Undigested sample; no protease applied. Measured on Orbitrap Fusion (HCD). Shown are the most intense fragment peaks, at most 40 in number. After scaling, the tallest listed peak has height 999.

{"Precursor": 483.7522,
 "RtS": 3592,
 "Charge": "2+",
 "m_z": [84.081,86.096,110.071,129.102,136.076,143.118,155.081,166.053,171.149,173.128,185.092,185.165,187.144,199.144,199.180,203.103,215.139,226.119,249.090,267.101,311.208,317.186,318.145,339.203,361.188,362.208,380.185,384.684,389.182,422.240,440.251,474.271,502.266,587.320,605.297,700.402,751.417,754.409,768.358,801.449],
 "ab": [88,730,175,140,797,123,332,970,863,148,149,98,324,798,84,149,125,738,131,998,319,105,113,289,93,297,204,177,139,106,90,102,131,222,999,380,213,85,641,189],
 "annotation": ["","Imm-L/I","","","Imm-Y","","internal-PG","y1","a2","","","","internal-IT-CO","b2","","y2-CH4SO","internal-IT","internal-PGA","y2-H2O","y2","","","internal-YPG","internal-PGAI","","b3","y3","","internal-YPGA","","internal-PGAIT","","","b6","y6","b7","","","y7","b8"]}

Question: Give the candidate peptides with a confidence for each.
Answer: VVYPGAITM(ox)
Confidence: high, 99%

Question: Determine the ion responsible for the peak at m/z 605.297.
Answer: The signal at m/z 605.297 is annotated y6: the last 6 residues (PGAITM), charge 1+.

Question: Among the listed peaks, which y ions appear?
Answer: y1, y2, y3, y6 and y7.